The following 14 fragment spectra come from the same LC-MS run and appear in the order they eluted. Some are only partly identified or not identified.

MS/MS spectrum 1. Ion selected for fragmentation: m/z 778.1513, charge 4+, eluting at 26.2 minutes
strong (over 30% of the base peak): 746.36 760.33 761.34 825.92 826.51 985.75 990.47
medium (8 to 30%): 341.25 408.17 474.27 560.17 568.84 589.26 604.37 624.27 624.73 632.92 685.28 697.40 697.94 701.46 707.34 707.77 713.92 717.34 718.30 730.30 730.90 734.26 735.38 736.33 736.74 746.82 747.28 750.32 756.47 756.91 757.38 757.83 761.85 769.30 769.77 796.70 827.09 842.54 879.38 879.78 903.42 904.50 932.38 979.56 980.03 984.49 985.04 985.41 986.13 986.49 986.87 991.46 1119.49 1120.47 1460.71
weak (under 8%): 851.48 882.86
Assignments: 474.27 (y4), 589.26 (y5 +D), 903.42 (y9), 990.47 (y10 +S), 1119.49 (y11 +E), 882.86 (y14 2+ +PDK(+304.21)), 760.33 (y19 3+), 757.38 (y7-H2O), 904.50 (y9 13C), 991.46 (y10 13C), 1120.47 (y11 13C)
Top candidate: SK(+304.21)GPSAAGEQEPDK(+304.21)ESGASVDEVAR
How sure: moderate
Other candidates: none found

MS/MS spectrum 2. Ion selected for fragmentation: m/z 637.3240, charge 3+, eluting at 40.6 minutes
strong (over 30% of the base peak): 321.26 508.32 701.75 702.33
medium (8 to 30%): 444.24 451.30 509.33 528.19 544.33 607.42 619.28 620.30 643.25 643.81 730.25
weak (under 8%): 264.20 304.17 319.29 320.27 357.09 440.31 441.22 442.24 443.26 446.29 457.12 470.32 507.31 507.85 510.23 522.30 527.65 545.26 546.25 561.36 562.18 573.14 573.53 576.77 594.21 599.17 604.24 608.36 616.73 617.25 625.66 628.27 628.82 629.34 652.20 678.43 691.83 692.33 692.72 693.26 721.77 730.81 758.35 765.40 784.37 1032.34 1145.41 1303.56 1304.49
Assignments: 451.30 (y1 +K(+304.21)), 508.32 (y2 +G), 607.42 (y3 +V), 304.17 (y3 2+), 678.43 (y4 +A), 765.40 (y5 +S), 576.77 (y8 2+ +NC(+57.02)I), 691.83 (y10 2+ +TE), 784.37 (y12 2+ +NA), 457.12 (b4), 528.19 (b5 +A), 758.35 (b7 +TE), 1032.34 (b9 +NC(+57.02)), 1145.41 (b10 +I), 616.73 (b11 2+ +S), 1303.56 (b12 +A), 701.75 (b13 2+ +V), 730.25 (b14 2+ +G), 643.25 (b12-H2O 2+), 509.33 (y2 13C), 608.36 (y3 13C), 1304.49 (b12 13C)
Top candidate: ENVNATENC(+57.02)ISAVGK(+304.21)
How sure: very strong
Other candidates: none found
Mass error: -1.8 ppm

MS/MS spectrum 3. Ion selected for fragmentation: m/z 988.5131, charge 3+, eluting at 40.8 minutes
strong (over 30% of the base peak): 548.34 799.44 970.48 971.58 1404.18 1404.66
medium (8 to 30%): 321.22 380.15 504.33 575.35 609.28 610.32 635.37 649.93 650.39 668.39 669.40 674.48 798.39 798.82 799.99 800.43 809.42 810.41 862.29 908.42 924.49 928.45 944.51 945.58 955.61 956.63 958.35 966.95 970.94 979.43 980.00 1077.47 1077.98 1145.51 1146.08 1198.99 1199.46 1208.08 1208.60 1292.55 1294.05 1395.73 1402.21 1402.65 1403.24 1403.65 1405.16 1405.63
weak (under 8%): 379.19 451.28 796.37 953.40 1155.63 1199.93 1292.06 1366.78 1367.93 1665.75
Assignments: 451.28 (y1 +K(+304.21)), 548.34 (y2 +P), 635.37 (y3 +S), 809.42 (y5 +SS), 649.93 (y7 2+ +GK(+304.21)), 908.42 (y11 2+), 1145.51 (y15 2+), 1294.05 (y18 2+ +QAV), 504.33 (b2 +(+304.21)-AQ), 575.35 (b3 +A), 674.48 (b4 +V), 1077.47 (b14 2+), 1208.08 (b17 2+ +SSS), 1155.63 (b16-H2O 2+), 810.41 (y5 13C)
Top candidate: (+304.21)-AQAVSEEEEEEEGK(+304.21)SSSPK(+304.21) via the M+1 peak
How sure: strong
Other candidates: none found

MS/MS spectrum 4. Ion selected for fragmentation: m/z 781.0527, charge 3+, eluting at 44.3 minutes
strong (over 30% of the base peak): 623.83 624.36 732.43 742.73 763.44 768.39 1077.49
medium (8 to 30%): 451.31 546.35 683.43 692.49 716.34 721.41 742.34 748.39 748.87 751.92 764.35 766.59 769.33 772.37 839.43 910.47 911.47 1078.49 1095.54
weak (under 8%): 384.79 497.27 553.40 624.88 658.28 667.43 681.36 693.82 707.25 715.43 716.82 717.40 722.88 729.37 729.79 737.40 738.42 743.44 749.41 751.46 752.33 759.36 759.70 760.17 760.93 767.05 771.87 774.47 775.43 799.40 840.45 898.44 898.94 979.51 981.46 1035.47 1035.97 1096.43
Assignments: 768.39 (y7), 839.43 (y8 +A), 910.47 (y9 +A), 981.46 (y10 +A), 623.83 (y13 2+ +PPA), 722.88 (y15 2+ +PT), 898.44 (y18 2+ +PSS(+79.97)), 546.35 (b3 +(+304.21)-GPS), 1095.54 (b8), 716.34 (b12 2+), 751.92 (b13 2+ +A), 799.40 (b6-H3PO4), 1077.49 (b8-H2O), 667.43 (b12-H3PO4 2+), 742.73 (b13-H2O 2+), 748.39 (p-H3PO4 3+), 769.33 (y7 13C), 840.45 (y8 13C), 911.47 (y9 13C), 1078.49 (b8-H2O 13C), 1096.43 (b8 13C)
Top candidate: (+304.21)-GPSPSS(+79.97)PTPPAAAAPAEQAPR
How sure: moderate
Other candidates: (+304.21)-GPSPS(+79.97)SPTPPAAAAPAEQAPR (very weak)

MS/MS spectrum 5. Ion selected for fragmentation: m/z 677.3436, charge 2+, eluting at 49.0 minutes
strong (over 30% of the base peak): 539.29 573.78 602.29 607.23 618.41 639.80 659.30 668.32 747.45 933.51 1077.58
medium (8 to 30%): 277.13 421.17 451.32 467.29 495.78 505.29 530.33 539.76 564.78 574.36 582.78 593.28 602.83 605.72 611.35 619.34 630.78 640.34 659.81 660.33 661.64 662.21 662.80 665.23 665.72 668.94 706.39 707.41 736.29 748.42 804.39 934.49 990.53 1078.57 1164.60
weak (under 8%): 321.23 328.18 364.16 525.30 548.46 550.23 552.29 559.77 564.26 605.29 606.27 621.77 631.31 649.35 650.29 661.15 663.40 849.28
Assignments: 277.13 (y4), 364.16 (y5 +S), 421.17 (y6 +G), 550.23 (y7 +E), 607.23 (y8 +G), 736.29 (y9 +E), 849.28 (y10 +L), 505.29 (b2 +(+304.21)-SL), 618.41 (b3 +L), 747.45 (b4 +E), 804.39 (b5 +G), 933.51 (b6 +E), 990.53 (b7 +G), 1077.58 (b8 +S), 1164.60 (b9 +S), 668.32 (p-H2O 2+), 619.34 (b3 13C), 748.42 (b4 13C), 934.49 (b6 13C), 1078.57 (b8 13C)
Top candidate: (+304.21)-SLLEGEGSSGGG
How sure: very strong
Other candidates: none found
Mass error: -1.3 ppm

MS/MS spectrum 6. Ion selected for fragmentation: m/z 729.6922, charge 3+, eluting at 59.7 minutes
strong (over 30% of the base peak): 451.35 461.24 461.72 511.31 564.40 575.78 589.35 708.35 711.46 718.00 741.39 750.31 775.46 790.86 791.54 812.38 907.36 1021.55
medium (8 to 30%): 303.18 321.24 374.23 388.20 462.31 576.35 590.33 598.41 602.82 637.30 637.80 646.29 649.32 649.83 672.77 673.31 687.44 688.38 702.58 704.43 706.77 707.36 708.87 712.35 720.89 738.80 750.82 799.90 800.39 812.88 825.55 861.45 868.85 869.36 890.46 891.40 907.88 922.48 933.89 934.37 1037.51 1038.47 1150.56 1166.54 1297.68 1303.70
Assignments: 303.18 (y2 +QR), 374.23 (y3 +A), 461.24 (y4 +S), 589.35 (y5 +Q), 688.38 (y6 +V), 890.46 (y8 +DS), 1037.51 (y9 +F), 1166.54 (y10 +E), 576.35 (b3 +(+304.21)-N(+0.98)GV), 704.43 (b4 +Q), 922.48 (b6 +AM(+15.99)), 1021.55 (b7 +V), 1150.56 (b8 +E), 575.78 (b8 2+), 1297.68 (b9 +F), 649.32 (b9 2+), 750.31 (b11 2+ +DS), 799.90 (b12 2+ +V), 907.36 (b14 2+ +QS), 741.39 (b11-H2O 2+), 790.86 (b12-H2O 2+), 388.20 (y7 2+ or b5 2+), 706.77 (y12 2+ or b10 2+), 775.46 (y7 or b5), 590.33 (y5 13C), 891.40 (y8 13C), 1038.47 (y9 13C)
Top candidate: (+304.21)-N(+0.98)GVQAM(+15.99)VEFDSVQSAQR
How sure: very strong
Other candidates: none found
Mass error: -2.3 ppm

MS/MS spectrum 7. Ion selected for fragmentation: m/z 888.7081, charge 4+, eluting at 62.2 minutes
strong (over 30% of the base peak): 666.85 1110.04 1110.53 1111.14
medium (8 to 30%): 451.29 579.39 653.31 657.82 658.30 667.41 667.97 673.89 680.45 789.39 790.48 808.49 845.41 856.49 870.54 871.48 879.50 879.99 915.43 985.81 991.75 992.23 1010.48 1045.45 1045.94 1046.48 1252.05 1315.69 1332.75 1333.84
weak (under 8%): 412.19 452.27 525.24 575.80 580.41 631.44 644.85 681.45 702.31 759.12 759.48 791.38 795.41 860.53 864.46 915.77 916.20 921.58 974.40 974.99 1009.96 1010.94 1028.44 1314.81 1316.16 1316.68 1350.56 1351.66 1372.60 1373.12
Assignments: 451.29 (y1 +K(+304.21)), 579.39 (y2 +Q), 680.45 (y3 +T), 808.49 (y4 +Q), 921.58 (y5 +L), 1332.75 (y9), 666.85 (y9 2+), 644.85 (b9 2+), 702.31 (b10 2+ +D), 845.41 (b13 2+ +GQT), 974.40 (b15 2+ +EE), 1010.48 (b16 2+ +A), 1110.53 (b18 2+ +AE), 1252.05 (b21 2+ +PGE), 790.48 (y4-H2O), 1314.81 (y9-H2O), 1045.45 (b17 2+ or y26 3+), 1315.69 (b22 2+ or y9-NH3), 452.27 (y1 13C), 580.41 (y2 13C), 681.45 (y3 13C), 791.38 (y4-H2O 13C), 1333.84 (y9 13C)
Top candidate: (+304.21)-IRLEDGQTADGQTEEAAEPGEQLQTQK(+304.21) via the M+1 peak
How sure: very strong
Other candidates: none found

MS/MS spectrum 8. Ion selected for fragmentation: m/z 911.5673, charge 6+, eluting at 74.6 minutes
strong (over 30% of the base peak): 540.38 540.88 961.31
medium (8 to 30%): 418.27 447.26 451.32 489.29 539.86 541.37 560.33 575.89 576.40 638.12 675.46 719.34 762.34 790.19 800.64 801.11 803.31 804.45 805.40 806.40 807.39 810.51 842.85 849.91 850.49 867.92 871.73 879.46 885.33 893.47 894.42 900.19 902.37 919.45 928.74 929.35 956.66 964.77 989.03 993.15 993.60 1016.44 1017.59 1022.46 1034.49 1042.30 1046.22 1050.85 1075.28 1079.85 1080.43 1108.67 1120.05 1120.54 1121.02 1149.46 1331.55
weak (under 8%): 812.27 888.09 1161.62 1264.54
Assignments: 451.32 (y1 +K(+304.21)), 540.38 (y4 2+ +PVK(+304.21)), 956.66 (y9 2+), 1161.62 (y22 3+), 418.27 (b1 +(+304.21)-L), 489.29 (b2 +A), 560.33 (b3 +A), 675.46 (b4 +D), 804.45 (b5 +E), 919.45 (b6 +D), 1034.49 (b7 +D), 1149.46 (b8 +D), 1264.54 (b9 +D), 812.27 (b12 2+ +DDE), 1016.44 (b7-H2O), 1079.85 (y4 or y20 3+), 805.40 (b5 13C)
Top candidate: (+304.21)-LAADEDDDDDDEEDDDEDDDDDDFDDEEAEEK(+304.21)APVK(+304.21)K(+304.21) via the M+1 peak
How sure: very strong
Other candidates: none found

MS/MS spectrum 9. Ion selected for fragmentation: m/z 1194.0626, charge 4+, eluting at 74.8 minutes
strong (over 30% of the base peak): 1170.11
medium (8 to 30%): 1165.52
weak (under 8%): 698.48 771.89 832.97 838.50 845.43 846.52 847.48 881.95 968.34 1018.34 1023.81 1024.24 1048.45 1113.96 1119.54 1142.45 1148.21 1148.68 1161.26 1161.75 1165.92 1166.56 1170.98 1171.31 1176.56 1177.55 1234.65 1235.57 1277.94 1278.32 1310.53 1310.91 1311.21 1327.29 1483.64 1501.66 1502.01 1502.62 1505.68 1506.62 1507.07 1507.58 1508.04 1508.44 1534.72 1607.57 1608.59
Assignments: no ion series assigned
Top candidate: unassigned

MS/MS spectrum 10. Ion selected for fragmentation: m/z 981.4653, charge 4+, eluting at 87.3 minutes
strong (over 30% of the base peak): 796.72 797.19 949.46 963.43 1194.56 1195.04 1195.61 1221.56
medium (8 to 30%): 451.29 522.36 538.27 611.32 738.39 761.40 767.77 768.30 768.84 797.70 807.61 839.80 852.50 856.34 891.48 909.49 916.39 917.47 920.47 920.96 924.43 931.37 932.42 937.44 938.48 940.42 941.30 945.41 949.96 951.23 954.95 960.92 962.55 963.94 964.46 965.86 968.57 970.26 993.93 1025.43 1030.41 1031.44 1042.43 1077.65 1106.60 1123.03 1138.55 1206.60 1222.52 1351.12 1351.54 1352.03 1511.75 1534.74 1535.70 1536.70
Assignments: 538.27 (y4), 797.19 (y7 +STA), 1025.43 (y9 +DI), 1221.56 (y11 +PV), 611.32 (y11 2+), 1534.74 (y14 +PSE), 968.57 (y18 2+), 1042.43 (y19 2+ +F), 1511.75 (b8), 920.47 (b11 2+ +DNV), 993.93 (b12 2+ +F), 1195.04 (b16 2+), 1351.54 (b19 2+ +PSE), 1106.60 (y10-H2O or y27 3+), 1222.52 (y11 13C), 1535.70 (y14 13C)
Top candidate: (+304.21)-N(+0.98)GEENK(+304.21)DDDNVFSSNLPSEPVDISTAM(+15.99)SER via the M+1 peak
How sure: weak
Other candidates: (+304.21)-NGEEN(+0.98)K(+304.21)DDDNVFSSNLPSEPVDISTAM(+15.99)SER via the M+1 peak (very weak); (+304.21)-NGEENK(+304.21)DDDN(+0.98)VFSSNLPSEPVDISTAM(+15.99)SER via the M+1 peak (very weak)

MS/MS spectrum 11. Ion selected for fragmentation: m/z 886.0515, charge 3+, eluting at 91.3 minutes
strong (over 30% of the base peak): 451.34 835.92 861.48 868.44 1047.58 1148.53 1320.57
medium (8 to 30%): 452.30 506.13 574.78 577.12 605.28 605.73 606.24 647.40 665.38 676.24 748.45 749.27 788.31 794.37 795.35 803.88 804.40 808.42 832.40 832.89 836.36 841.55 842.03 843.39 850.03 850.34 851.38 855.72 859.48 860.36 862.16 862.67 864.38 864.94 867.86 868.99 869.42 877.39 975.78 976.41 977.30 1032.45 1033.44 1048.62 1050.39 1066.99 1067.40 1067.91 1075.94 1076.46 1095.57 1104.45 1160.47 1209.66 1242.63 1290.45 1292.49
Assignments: 506.13 (y5), 577.12 (y6 +A), 749.27 (y8 +GD), 1050.39 (y11 +GDE), 1292.49 (y13 +NQ), 647.40 (b3 +(+304.21)-DNL), 748.45 (b4 +T), 861.48 (b5 +L), 1047.58 (b6 +W), 1148.53 (b7 +T), 803.88 (b11 2+), 832.89 (b12 2+ +G), 1076.46 (b17 2+), 1104.45 (b18 2+ +G), 1066.99 (b17-H2O 2+), 1048.62 (b6 13C)
Top candidate: (+304.21)-DNLTLWTSENQGDEGDAGEGEN(+0.98)
How sure: strong
Other candidates: none found
Mass error: -2.0 ppm

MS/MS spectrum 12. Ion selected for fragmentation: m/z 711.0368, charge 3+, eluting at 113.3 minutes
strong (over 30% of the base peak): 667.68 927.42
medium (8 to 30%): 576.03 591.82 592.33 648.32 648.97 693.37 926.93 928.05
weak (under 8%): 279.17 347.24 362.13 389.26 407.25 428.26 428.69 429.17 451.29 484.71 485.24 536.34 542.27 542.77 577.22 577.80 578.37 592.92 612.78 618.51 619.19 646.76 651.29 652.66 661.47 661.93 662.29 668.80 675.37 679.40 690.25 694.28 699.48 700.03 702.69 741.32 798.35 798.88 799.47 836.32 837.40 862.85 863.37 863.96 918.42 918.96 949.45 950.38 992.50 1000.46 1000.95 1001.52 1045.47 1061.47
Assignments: 279.17 (y2 +FI), 836.32 (y7), 949.45 (y8 +L), 542.27 (b7 2+), 591.82 (b8 2+ +V), 648.32 (b9 2+ +L), 798.35 (b12 2+ +EGN), 862.85 (b13 2+ +E), 927.42 (b14 2+ +Q), 1000.46 (b15 2+ +F), 690.25 (y6-NH3), 837.40 (y7 13C)
Top candidate: (+304.21)-LGEHNIDVLEGNEQFI
How sure: very strong
Other candidates: none found
Mass error: -1.5 ppm

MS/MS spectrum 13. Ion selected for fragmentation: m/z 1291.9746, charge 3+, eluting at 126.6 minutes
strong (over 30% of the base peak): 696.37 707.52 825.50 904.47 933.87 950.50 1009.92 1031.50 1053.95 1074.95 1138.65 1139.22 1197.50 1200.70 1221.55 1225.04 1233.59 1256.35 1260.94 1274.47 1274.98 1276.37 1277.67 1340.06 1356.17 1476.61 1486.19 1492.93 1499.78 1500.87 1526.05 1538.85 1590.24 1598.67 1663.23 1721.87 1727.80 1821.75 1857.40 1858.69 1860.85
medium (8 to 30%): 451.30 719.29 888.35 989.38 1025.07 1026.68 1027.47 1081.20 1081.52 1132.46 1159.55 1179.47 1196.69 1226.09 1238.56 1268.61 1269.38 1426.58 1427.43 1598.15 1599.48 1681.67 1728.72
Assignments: 451.30 (y1 +K(+304.21)), 696.37 (y4 +SSA), 825.50 (y5 +Q(+0.98)), 1238.56 (y9), 1499.78 (y12 +SSS), 1053.95 (y17 2+), 1225.04 (y20 2+ +ITQ), 1340.06 (y22 2+ +TQ), 1486.19 (y24 2+ +YE), 904.47 (b5), 1196.69 (b7 +YE), 1538.85 (b10 +TQI), 1138.65 (b16 2+), 1274.98 (b19 2+ +VSS), 1590.24 (b25 2+), 1159.55 (y19-H2O 2+), 1727.80 (y14 or y28 2+), 1500.87 (y12 13C)
Top candidate: (+304.21)-DIENQYETQITQIEHEVSSSGQEVQ(+0.98)SSAK(+304.21)
How sure: moderate
Other candidates: (+304.21)-DIENQYETQITQIEHEVSSSGQ(+0.98)EVQSSAK(+304.21) (very weak)

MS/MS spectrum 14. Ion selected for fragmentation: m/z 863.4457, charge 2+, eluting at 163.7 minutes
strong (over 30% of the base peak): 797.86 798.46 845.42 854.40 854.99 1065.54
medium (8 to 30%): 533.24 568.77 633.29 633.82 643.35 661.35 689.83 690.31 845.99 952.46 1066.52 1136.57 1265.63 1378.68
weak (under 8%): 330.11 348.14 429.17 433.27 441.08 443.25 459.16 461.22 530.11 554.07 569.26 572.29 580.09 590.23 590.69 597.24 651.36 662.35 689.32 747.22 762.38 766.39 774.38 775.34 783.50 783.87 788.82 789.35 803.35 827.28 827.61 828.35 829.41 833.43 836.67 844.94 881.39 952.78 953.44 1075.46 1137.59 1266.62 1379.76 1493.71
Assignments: 348.14 (y3 +DTL), 461.22 (y4 +L), 590.23 (y5 +E), 661.35 (y6 +A), 774.38 (y7 +I), 845.42 (y8 +A), 1075.46 (y10 +DD), 433.27 (b1 +(+304.21)-Q), 651.36 (b3 +AF), 766.39 (b4 +D), 881.39 (b5 +D), 952.46 (b6 +A), 1065.54 (b7 +I), 1136.57 (b8 +A), 1265.63 (b9 +E), 1378.68 (b10 +L), 1493.71 (b11 +D), 330.11 (y3-H2O), 443.25 (y4-H2O), 572.29 (y5-H2O), 643.35 (y6-H2O), 633.29 (b3-H2O), 854.40 (p-H2O 2+), 662.35 (y6 13C), 1066.52 (b7 13C), 1137.59 (b8 13C), 1266.62 (b9 13C), 1379.76 (b10 13C)
Top candidate: (+304.21)-QAFDDAIAELDTL
How sure: very strong
Other candidates: none found
Mass error: -1.4 ppm

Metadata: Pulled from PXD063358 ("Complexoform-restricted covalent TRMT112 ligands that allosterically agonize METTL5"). The sample was obtained from Homo sapiens. Ramos cells treated with competitors (50 µM, 3 h) then alkyne probes (10 µM, 1 h); lysate click-conjugated to biotin-azide, streptavidin-enriched, on-bead trypsin digest, TMT labelled, fractionated; C18 nanoLC, Orbitrap MS3-based TMT quantification. The proteins underwent trypsin digestion. Peptides were fragmented with CID. Fragments were measured at unit resolution, so match them within 0.5 m/z.